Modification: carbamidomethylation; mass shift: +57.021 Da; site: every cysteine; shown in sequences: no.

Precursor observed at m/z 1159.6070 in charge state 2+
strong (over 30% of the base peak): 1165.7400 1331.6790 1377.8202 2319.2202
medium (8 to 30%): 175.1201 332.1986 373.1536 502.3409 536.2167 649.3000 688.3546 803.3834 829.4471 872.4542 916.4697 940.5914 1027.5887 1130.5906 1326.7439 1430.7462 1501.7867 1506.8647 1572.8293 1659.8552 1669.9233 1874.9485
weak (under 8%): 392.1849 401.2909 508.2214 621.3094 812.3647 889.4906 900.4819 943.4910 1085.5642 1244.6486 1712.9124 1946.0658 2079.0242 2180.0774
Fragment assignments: y(1) (175.1201); y(3) (401.2909); y(4) (502.3409); y(8) (940.5914); y(10) (1165.7400); y(12) (1377.8202); y(13) (1506.8647); y(14) (1669.9233); y(16) (1946.0658); b(3) (373.1536); b(4) (536.2167); b(5) (649.3000); b(6) (812.3647); a(4) (508.2214); a(5) (621.3094); int DYL (392.1849)
Proposed peptide: AWDYLYEPDPKPLLDTLLR
Conf.: secure, 99%
Modifications: none | Monoisotopic mass: 2317.1994 Da | Explained intensity: 48% | Neutral mass: 2317.199 Da | Order not shown by the fragments: A1-D3, P8-D9, P10-K11, P12-D15

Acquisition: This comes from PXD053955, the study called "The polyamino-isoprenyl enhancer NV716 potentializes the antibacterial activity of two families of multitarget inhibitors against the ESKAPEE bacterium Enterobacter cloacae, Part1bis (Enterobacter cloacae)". The sample originates from Enterobacter cloacae. Recorded for this sample: strain: ATCC 23355; material: cell lysate; extract: streptavidin enrichment of click-labelled proteins. The peptides result from digestion with trypsin. The instrument in this experiment was Q Exactive Plus. Multiply charged fragments may be listed at their singly charged m/z, since the data were charge-deconvoluted.